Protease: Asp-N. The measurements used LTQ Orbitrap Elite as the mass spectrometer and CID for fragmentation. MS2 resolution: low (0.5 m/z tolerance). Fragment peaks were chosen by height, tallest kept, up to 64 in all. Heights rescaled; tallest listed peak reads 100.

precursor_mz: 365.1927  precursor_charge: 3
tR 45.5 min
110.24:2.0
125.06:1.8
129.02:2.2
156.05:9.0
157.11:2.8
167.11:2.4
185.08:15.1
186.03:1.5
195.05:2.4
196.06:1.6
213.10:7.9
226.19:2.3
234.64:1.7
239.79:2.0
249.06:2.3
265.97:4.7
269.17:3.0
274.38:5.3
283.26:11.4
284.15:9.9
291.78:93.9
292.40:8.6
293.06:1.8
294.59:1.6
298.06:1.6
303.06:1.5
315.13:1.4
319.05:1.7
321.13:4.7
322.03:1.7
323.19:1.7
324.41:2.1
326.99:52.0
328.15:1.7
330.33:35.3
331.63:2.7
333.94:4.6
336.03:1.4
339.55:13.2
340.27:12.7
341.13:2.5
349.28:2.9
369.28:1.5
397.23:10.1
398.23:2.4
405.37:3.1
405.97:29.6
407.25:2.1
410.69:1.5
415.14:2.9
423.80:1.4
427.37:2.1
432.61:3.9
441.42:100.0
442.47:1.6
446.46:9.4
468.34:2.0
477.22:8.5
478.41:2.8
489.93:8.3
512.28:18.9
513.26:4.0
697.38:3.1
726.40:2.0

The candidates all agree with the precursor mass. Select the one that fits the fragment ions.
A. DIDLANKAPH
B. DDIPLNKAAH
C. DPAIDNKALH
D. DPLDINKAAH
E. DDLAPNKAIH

Best fit: C
Matched fragment ions of the b and y series: 6 for A, 7 for B, 15 for C, 7 for D and 10 for E.

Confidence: 0.99
Fragment matches:
  110.24 immonium H
  156.05 y1
  185.08 a2
  213.10 b2
  269.17 y2
  291.78 y5++
  326.99 y9+++
  340.27 y3
  349.28 y6++
  397.23 b4
  398.23 b4 M+1
  405.97 y7++
  441.42 y8++
  468.34 y4
  489.93 y9++
  512.28 b5
  513.26 b5 M+1
  697.38 y6